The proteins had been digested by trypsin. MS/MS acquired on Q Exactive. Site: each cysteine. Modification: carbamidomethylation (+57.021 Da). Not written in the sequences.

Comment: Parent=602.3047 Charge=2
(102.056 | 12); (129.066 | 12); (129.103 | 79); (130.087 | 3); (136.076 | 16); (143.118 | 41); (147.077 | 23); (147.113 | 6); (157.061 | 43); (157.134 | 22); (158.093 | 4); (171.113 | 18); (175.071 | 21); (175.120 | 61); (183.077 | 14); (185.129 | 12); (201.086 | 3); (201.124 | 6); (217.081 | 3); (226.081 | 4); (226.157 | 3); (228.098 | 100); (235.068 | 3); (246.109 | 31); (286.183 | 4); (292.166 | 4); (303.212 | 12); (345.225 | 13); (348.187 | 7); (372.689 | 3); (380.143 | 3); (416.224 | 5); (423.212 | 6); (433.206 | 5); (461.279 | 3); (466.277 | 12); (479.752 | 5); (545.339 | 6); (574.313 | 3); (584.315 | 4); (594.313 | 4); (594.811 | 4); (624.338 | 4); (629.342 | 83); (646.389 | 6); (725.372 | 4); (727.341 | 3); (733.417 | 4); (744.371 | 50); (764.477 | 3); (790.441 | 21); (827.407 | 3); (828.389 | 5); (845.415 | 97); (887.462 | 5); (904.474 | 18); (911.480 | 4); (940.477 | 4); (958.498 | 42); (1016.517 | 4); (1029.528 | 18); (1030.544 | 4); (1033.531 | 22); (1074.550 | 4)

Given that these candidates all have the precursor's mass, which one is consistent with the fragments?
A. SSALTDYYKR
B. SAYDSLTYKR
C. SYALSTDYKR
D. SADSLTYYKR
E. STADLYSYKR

A
Matched fragment ions of the b and y series: 13 for A, 3 for B, 3 for C, 4 for D and 3 for E.

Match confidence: 99%
Marked peaks:
b3-H2O 228.098
y6 845.415
y4 629.342
y1 175.120
y5 744.371
b2-H2O 157.061
y7 958.498
b3 246.109
a2 147.077
AL-CO internal 157.134
b2 175.071
y8 1029.528
imm. Y 136.076
y3 466.277
y2 303.212
AL internal 185.129
y6++ 423.212
y6-NH3 828.389
y7++ 479.752
YK internal 292.166
y7-H2O 940.477
y1-NH3 158.093
y2-NH3 286.183
TDY internal 380.143
y5++ 372.689
TD internal 217.081
y6-H2O 827.407
y5-NH3 727.341